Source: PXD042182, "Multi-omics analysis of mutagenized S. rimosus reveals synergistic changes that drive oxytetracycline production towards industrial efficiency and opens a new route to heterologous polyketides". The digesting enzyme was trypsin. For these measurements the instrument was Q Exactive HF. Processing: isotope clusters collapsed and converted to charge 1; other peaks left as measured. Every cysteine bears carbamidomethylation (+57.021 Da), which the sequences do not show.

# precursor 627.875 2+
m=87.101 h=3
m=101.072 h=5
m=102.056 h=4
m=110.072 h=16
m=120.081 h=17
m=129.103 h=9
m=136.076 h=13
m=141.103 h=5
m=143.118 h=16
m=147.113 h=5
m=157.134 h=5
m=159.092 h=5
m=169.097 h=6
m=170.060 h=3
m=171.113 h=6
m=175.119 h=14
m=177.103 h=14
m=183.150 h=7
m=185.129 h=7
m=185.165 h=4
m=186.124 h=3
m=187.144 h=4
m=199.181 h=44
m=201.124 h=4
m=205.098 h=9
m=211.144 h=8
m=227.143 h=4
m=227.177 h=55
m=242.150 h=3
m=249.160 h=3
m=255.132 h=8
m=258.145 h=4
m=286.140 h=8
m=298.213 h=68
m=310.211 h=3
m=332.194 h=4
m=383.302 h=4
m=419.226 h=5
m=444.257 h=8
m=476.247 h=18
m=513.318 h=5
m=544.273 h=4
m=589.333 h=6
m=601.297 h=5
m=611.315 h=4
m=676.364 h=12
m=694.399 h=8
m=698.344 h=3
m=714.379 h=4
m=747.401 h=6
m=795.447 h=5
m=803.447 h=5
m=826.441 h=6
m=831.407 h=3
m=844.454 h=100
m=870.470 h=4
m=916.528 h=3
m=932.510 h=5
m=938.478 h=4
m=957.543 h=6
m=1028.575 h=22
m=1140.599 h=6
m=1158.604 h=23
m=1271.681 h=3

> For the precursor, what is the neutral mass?
First m/z − 1.00728, then × 2: 1253.735 Da.

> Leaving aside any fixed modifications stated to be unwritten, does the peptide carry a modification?
Negative.

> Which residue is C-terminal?
K, lysine.

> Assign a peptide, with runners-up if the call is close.
1. IIALPASIGGQSK: confident, 99%

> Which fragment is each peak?
| m/z | ion |
|---|---|
| 101.07 | immonium Q |
| 129.10 | y1-H2O |
| 141.10 | int PA-CO |
| 143.12 | int IG-CO |
| 147.11 | y1 |
| 157.13 | int IA-CO |
| 169.10 | int PA |
| 171.11 | int IG |
| 183.15 | int LP-CO |
| 185.13 | int IA |
| 199.18 | a2 |
| 201.12 | int SI |
| 211.14 | int LP |
| 227.18 | b2 |
| 258.15 | int SIG |
| 298.21 | b3 |
| 419.23 | y4 |
| 476.25 | y5 |
| 589.33 | y6 |
| 676.36 | y7 |
| 747.40 | y8 |
| 826.44 | y9-H2O |
| 844.45 | y9 |
| 957.54 | y10 |
| 1028.58 | y11 |

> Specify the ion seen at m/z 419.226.
The peak at m/z 419.226 belongs to y4, i.e. the last 4 residues (GQSK), charge 1+.